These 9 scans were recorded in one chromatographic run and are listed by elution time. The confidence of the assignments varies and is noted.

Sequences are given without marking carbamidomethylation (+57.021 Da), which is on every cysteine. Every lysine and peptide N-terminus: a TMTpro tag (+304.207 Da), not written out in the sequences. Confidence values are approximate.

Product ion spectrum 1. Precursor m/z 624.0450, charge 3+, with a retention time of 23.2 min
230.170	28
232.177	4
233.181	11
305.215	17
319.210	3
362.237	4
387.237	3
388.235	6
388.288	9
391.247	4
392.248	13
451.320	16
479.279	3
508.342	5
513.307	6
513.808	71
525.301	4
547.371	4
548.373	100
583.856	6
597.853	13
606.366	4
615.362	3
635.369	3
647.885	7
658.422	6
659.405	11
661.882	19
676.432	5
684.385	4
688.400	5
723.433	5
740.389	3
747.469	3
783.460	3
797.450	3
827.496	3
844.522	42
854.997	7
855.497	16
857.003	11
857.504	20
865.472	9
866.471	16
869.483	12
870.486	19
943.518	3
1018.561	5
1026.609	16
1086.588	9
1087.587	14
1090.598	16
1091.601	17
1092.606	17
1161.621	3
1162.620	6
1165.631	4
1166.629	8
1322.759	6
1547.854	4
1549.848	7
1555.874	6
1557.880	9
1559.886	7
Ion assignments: 451.320 -> y1, 548.373 -> y2, 676.432 -> y3, 747.469 -> y4, 844.522 -> y5, 392.248 -> b1, 479.279 -> b2, 1026.609 -> b4, 513.808 -> b4^2, 597.853 -> b6^2, 1322.759 -> b7, 661.882 -> b7^2, 658.422 -> y3-18, 659.405 -> y3-17, 827.496 -> y5-17, 635.369 -> int SKD, 305.215 -> whole tag
Hits:
* SSKDPAQPK - 99%
Share of listed intensity explained: 48% | Backbone bonds with an ion: 7 of 8 | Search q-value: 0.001 | Order taken from the database: K3-D4

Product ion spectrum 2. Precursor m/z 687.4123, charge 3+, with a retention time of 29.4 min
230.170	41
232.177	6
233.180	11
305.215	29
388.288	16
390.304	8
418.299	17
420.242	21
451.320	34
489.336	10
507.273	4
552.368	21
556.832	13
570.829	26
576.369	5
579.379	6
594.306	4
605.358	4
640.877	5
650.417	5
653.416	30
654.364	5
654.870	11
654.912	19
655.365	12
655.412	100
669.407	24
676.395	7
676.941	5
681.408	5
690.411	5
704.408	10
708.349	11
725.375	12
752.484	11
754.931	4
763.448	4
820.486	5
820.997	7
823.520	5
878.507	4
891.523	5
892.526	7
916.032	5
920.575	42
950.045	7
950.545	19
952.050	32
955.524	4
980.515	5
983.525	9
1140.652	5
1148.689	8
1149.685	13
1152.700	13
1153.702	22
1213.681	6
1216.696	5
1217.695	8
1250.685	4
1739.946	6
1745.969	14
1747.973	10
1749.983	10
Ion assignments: 451.320 -> y1, 552.368 -> y2, 653.416 -> y3, 752.484 -> y4, 823.520 -> y5, 920.575 -> y6, 676.941 -> y7^2, 820.997 -> y10^2, 420.242 -> b1, 507.273 -> b2, 594.306 -> b3, 708.349 -> b4, 1140.652 -> b5, 570.829 -> b5^2, 654.870 -> b7^2, 704.408 -> b8^2, 754.931 -> b9^2, 681.408 -> p-18^3, 305.215 -> whole tag
Hits:
* N[+0.9840]SSNKPAVTTK - 99%
Share of listed intensity explained: 34% | Backbone bonds with an ion: 10 of 10 | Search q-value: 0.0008 | Order taken from the database: none

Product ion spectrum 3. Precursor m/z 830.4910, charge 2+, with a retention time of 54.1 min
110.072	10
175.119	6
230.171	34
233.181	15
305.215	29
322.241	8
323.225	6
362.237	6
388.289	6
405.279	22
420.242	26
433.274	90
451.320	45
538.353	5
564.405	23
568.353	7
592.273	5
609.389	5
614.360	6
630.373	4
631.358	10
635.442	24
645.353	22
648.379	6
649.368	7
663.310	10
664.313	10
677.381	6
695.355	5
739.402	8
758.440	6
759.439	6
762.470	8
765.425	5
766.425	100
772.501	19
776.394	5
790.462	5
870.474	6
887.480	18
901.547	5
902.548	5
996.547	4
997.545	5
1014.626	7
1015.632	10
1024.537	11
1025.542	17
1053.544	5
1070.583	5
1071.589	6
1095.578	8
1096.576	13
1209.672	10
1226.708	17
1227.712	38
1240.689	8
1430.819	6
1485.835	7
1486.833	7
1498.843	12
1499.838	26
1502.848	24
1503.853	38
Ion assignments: 451.320 -> y1, 564.405 -> y2, 635.442 -> y3, 772.501 -> y4, 901.547 -> y5, 1014.626 -> y6, 1226.708 -> y8, 433.274 -> b1, 645.353 -> b3, 758.440 -> b4, 887.480 -> b5, 1024.537 -> b6, 1095.578 -> b7, 1209.672 -> y8-17, 405.279 -> a1, 996.547 -> a6, 592.273 -> int PDLEH, 663.310 -> int PDLEHA, 110.072 -> imm. H, 305.215 -> whole tag, 664.313 -> int PDLEHA+i, 759.439 -> b4+i, 902.548 -> y5+i, 997.545 -> a6+i, 1015.632 -> y6+i, 1025.542 -> b6+i, 1096.576 -> b7+i, 1227.712 -> y8+i
Hits:
* QPDLEHALK as its M+1 isotope - 99%
Share of listed intensity explained: 52% | Backbone bonds with an ion: 7 of 8 | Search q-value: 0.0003 | Order taken from the database: P2-D3

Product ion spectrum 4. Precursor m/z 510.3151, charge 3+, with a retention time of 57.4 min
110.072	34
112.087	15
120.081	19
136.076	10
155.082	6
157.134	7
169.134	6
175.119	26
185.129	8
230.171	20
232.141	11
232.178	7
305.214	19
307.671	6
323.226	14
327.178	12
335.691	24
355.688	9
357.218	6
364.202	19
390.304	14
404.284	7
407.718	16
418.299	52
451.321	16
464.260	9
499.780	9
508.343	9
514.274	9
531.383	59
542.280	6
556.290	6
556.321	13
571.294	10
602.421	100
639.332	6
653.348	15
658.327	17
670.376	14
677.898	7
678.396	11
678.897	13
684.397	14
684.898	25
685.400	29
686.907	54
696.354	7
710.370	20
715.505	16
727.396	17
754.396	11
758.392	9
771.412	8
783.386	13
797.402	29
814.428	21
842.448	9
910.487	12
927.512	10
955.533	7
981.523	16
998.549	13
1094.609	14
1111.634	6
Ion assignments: 175.119 -> y1, 232.141 -> y2, 670.376 -> y7, 335.691 -> y7^2, 727.396 -> y8, 364.202 -> y8^2, 814.428 -> y9, 407.718 -> y9^2, 927.512 -> y10, 464.260 -> y10^2, 998.549 -> y11, 499.780 -> y11^2, 1111.634 -> y12, 556.321 -> y12^2, 418.299 -> b1, 531.383 -> b2, 602.421 -> b3, 715.505 -> b4, 556.290 -> y6-17, 653.348 -> y7-17, 327.178 -> y7-17^2, 710.370 -> y8-17, 355.688 -> y8-17^2, 797.402 -> y9-17, 910.487 -> y10-17, 981.523 -> y11-17, 1094.609 -> y12-17, 390.304 -> a1, 155.082 -> int GP, 157.134 -> int LA-28, 185.129 -> int LA, 112.087 -> imm. R-17, 305.214 -> whole tag
Hits:
* LLALSGPGGGR[+14.0157]GR - 80%
* other - 20%

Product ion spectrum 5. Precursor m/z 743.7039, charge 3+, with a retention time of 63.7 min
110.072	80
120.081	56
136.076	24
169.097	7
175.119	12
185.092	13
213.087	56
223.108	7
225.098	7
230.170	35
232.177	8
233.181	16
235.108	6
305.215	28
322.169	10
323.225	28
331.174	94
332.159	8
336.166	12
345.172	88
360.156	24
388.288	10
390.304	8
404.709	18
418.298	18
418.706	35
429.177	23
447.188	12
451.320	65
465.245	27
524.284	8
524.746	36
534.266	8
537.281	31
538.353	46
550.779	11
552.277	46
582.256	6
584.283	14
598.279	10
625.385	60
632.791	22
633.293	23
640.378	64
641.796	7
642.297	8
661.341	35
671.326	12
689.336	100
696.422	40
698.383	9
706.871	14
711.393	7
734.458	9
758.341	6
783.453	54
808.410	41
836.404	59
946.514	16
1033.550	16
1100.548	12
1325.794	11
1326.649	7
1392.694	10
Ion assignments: 451.320 -> y1, 538.353 -> y2, 625.385 -> y3, 696.422 -> y4, 783.453 -> y5, 946.514 -> y6, 1033.550 -> y7, 1392.694 -> y10, 465.245 -> b1, 552.277 -> b2, 689.336 -> b3, 345.172 -> b3^2, 836.404 -> b4, 418.706 -> b4^2, 524.746 -> b6^2, 598.279 -> b7^2, 641.796 -> b8^2, 534.266 -> b2-18, 671.326 -> b3-18, 336.166 -> b3-18^2, 632.791 -> b8-18^2, 524.284 -> a2, 661.341 -> a3, 808.410 -> a4, 185.092 -> int PD-28, 213.087 -> int PD, 225.098 -> int SH, 235.108 -> int FS, 360.156 -> int FPD, 447.188 -> int PDFS, 110.072 -> imm. H, 120.081 -> imm. F, 136.076 -> imm. Y, 305.215 -> whole tag, 633.293 -> b8-18^2+i, 642.297 -> b8^2+i
Hits:
* CSHFPDFSYSASSK as its M+1 isotope - 99%
Share of listed intensity explained: 70% | Backbone bonds with an ion: 12 of 13 | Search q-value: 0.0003 | Order taken from the database: P5-D6

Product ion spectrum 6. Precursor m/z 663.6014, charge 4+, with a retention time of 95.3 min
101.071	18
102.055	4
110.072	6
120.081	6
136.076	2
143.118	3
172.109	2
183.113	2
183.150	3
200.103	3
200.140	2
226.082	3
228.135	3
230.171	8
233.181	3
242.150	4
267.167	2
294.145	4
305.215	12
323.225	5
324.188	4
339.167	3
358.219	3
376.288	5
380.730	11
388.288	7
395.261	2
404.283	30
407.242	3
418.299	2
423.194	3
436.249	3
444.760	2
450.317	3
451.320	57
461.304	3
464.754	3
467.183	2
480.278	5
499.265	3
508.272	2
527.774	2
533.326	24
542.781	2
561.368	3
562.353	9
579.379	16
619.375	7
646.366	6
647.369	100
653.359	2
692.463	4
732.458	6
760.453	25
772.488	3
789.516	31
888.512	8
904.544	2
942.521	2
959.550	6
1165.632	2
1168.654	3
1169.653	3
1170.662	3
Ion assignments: 451.320 -> y1, 579.379 -> y2, 692.463 -> y3, 789.516 -> y4, 395.261 -> y4^2, 464.754 -> y5^2, 508.272 -> y6^2, 404.283 -> b1, 533.326 -> b2, 647.369 -> b3, 760.453 -> b4, 888.512 -> b5, 959.550 -> b6, 561.368 -> y2-18, 562.353 -> y2-17, 772.488 -> y4-17, 499.265 -> y6-18^2, 542.781 -> y7-18^2, 942.521 -> b6-17, 1169.653 -> b8-17, 376.288 -> a1, 619.375 -> a3, 732.458 -> a4, 172.109 -> int QA-28, 200.103 -> int QA, 200.140 -> int NL-28, 228.135 -> int NL, 242.150 -> int LQ, 101.071 -> imm. Q, 102.055 -> imm. E, 120.081 -> imm. F, 305.215 -> whole tag, 1170.662 -> b8-17+i
Hits:
* VENLQAVQTDFSSDPLQK with an aluminium ion in place of three protons (+23.958 Da) (unlocalised) - 90%

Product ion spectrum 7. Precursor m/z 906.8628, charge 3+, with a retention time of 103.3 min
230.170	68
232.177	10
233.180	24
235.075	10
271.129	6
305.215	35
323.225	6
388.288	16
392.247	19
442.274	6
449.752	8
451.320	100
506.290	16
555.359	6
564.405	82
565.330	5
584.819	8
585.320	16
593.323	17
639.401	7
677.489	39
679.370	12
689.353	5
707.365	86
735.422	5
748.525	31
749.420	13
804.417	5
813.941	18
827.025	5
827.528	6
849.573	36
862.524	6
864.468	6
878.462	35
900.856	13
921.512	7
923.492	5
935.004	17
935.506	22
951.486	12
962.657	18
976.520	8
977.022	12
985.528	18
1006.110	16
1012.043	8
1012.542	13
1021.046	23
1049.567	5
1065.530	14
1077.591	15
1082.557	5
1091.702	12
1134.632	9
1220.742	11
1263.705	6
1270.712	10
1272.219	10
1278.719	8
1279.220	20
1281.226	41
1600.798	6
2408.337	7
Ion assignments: 451.320 -> y1, 564.405 -> y2, 677.489 -> y3, 748.525 -> y4, 849.573 -> y5, 962.657 -> y6, 1091.702 -> y7, 1220.742 -> y8, 827.025 -> y9^2, 1006.110 -> y12^2, 392.247 -> b1, 506.290 -> b2, 593.323 -> b3, 707.365 -> b4, 804.417 -> b5, 951.486 -> b6, 1065.530 -> b7, 749.420 -> b8^2, 813.941 -> b9^2, 878.462 -> b10^2, 935.004 -> b11^2, 985.528 -> b12^2, 1021.046 -> b13^2, 1077.591 -> b14^2, 689.353 -> b4-18, 976.520 -> b12-18^2, 977.022 -> b12-17^2, 1012.043 -> b13-18^2, 1012.542 -> b13-17^2, 565.330 -> a3, 679.370 -> a4, 923.492 -> a6, 900.856 -> p-17^3, 305.215 -> whole tag, 827.528 -> y9^2+i, 935.506 -> b11^2+i
Hits:
* SNSNPFNKEELTAILK as its M+1 isotope - 99%
Share of listed intensity explained: 70% | Backbone bonds with an ion: 15 of 15 | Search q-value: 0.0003 | Order taken from the database: none

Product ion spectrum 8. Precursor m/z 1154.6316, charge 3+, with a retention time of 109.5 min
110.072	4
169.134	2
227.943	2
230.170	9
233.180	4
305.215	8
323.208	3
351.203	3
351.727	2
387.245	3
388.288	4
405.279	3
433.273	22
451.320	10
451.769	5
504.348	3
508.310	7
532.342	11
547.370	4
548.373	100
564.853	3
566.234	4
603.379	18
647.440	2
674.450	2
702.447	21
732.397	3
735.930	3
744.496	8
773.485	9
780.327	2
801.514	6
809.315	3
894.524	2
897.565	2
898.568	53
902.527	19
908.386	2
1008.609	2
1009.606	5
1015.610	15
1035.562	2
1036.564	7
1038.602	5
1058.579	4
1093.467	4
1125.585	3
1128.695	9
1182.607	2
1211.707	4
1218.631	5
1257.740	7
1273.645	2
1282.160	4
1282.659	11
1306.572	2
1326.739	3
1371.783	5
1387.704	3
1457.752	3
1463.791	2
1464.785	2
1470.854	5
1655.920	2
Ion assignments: 451.320 -> y1, 548.373 -> y2, 647.440 -> y3, 744.496 -> y4, 801.514 -> y5, 898.568 -> y6, 1211.707 -> y10, 1326.739 -> y11, 1463.791 -> y12, 732.397 -> y12^2, 433.273 -> b1, 532.342 -> b2, 603.379 -> b3, 702.447 -> b4, 773.485 -> b5, 902.527 -> b6, 1015.610 -> b7, 1128.695 -> b8, 1257.740 -> b9, 1371.783 -> b10, 1470.854 -> b11, 1655.920 -> b13, 1125.585 -> b18^2, 1182.607 -> b20^2, 1282.160 -> b22^2, 1009.606 -> y7-17, 1273.645 -> b22-17^2, 405.279 -> a1, 504.348 -> a2, 674.450 -> a4, 351.203 -> int PGPV, 110.072 -> imm. H, 305.215 -> whole tag, 1282.659 -> b22^2+i, 1464.785 -> y12+i
Hits:
* QVAVAELLENVGQVNEHDGGAQPGPVPK as its M+1 isotope - 90%
Share of listed intensity explained: 79% | Backbone bonds with an ion: 22 of 27 | Order taken from the database: G12-Q13, V14-E16, A21-Q22

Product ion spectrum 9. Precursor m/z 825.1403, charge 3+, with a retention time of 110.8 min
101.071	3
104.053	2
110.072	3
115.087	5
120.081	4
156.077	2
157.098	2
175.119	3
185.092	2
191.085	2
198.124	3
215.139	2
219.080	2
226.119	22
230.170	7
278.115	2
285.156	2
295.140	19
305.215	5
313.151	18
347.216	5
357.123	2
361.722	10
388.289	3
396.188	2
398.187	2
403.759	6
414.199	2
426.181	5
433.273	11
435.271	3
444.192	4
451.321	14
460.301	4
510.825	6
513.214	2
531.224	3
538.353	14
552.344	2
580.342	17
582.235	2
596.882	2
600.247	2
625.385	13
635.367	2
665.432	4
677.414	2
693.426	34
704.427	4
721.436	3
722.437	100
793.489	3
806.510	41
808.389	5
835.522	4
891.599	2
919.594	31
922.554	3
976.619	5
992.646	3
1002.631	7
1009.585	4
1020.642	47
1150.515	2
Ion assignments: 451.321 -> y1, 538.353 -> y2, 625.385 -> y3, 722.437 -> y4, 361.722 -> y4^2, 835.522 -> y5, 922.554 -> y6, 1009.585 -> y7, 433.273 -> b1, 580.342 -> b2, 693.426 -> b3, 806.510 -> b4, 919.594 -> b5, 1020.642 -> b6, 704.427 -> y4-18, 1002.631 -> b6-18, 552.344 -> a2, 665.432 -> a3, 891.599 -> a5, 992.646 -> a6, 157.098 -> int PS-28, 185.092 -> int PS, 191.085 -> int SM-28, 198.124 -> int PQ-28, 215.139 -> int LT, 219.080 -> int SM, 226.119 -> int PQ, 295.140 -> int PQS-18, 313.151 -> int PQS, 414.199 -> int TPQS, 444.192 -> int PQSM, 531.224 -> int PQSMS, 101.071 -> imm. Q, 104.053 -> imm. M, 120.081 -> imm. F, 305.215 -> whole tag
Hits:
* QFILLTPQSMSSLPSSK as its M+1 isotope - 98%
Share of listed intensity explained: 83% | Backbone bonds with an ion: 13 of 16 | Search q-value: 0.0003 | Order taken from the database: P7-M10

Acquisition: Sample details: organism: Homo sapiens; influenza A virus; strain: A549; material: cells; fraction: F13. Digestion enzyme: trypsin. Fragmentation mode: HCD.